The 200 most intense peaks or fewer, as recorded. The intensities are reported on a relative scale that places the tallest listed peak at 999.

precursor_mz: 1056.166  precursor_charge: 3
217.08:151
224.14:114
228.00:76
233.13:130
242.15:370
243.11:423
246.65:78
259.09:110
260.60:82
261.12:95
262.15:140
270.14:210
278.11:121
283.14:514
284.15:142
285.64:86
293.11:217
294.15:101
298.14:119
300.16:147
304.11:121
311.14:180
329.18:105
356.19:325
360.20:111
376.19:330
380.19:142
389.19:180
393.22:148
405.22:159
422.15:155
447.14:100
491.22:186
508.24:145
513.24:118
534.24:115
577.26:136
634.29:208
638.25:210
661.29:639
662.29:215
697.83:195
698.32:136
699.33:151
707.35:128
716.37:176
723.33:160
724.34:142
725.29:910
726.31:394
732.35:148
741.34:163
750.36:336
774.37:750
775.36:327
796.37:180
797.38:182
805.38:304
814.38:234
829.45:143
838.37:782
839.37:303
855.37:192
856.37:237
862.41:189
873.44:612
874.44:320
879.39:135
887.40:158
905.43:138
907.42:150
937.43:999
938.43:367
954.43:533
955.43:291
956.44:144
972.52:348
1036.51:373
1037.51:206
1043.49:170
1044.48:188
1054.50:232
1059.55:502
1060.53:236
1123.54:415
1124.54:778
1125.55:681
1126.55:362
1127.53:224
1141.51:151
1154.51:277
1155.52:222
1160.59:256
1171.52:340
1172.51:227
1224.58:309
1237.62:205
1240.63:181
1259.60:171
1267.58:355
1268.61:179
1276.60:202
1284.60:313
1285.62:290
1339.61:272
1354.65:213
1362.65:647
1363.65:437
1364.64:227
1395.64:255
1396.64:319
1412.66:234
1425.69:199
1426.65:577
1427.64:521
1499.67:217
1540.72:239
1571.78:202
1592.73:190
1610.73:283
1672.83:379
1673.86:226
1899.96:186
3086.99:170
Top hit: QLYEEEIHELQSQISDTSVVLSM[+15.9949]DNSR
P(correct): 99%
Other candidates: none found
Mods: oxidation on M23; Theoretical neutral mass: 3165.4772 Da; Share of listed intensity explained: 57%; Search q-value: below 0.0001; Protein match: Keratin, type II cytoskeletal 8 (KRT8, A0A8C0TLW9); Protein positions: 234-260; Protein's organism: Canis lupus; Precursor neutral mass: 3165.476 Da; Order not fixed by the main ion series: Q1-L2, E4-I7, H8-E9, S26-R27
Ions assigned:
y2 262.15
y3 376.19
y4 491.22
y5 638.25
y6 725.29
y7 838.37
y8 937.43
y9 1036.51
y10 1123.54
y11 1224.58
y12 1339.61
y13 1426.65
b2 242.15
b3 405.22
b7 905.43
b9 1171.52
b10 1284.60
b11 1412.66
b12 2+ 750.36
b13 2+ 814.38
y6-CH4SO 661.29
y7-CH4SO 774.37
y8-CH4SO 873.44
y10-CH4SO 1059.55
y11-CH4SO 1160.59
y13-CH4SO 1362.65
y19-NH3 2+ 1054.50
b2-H2O 224.14
b7-H2O 887.40
b9-NH3 1154.51
b9-H2O 2+ 577.26
b10-NH3 1267.58
b10-NH3 2+ 634.29
b11-NH3 1395.64
b11-H2O 2+ 697.83
b11-NH3 2+ 698.32
b12-H2O 2+ 741.34
b13-NH3 1610.73
b13-H2O 2+ 805.38
b14-NH3 2+ 862.41
internal DT 217.08
internal EE 259.09
internal YE 293.11
internal SDT 304.11
internal LQS 329.18
internal EIH 380.19
internal YEE 422.15
y6-CH4SO iso1 662.29
y7 iso1 839.37
y8-CH4SO iso1 874.44
y8 iso1 938.43
y9 iso1 1037.51
b9-NH3 iso1 1155.52
b9 iso1 1172.51
y13-CH4SO iso1 1363.65
y13-CH4SO iso2 1364.64
b11-NH3 iso1 1396.64
y13 iso1 1427.64

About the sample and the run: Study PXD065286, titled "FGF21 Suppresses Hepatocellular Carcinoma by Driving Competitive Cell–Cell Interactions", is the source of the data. Sample species: Canis lupus familiaris. Conditions of this sample: strain: MDCK; material: cells; genotype: FLAG-tagged ASK1 stable expression with tetracycline-inducible Scrib shRNA; extract: biotin switch, anti-FLAG immunoprecipitation of ASK1, trypsin digest. Peptides were generated by digestion with trypsin. The measurements were made on Q Exactive.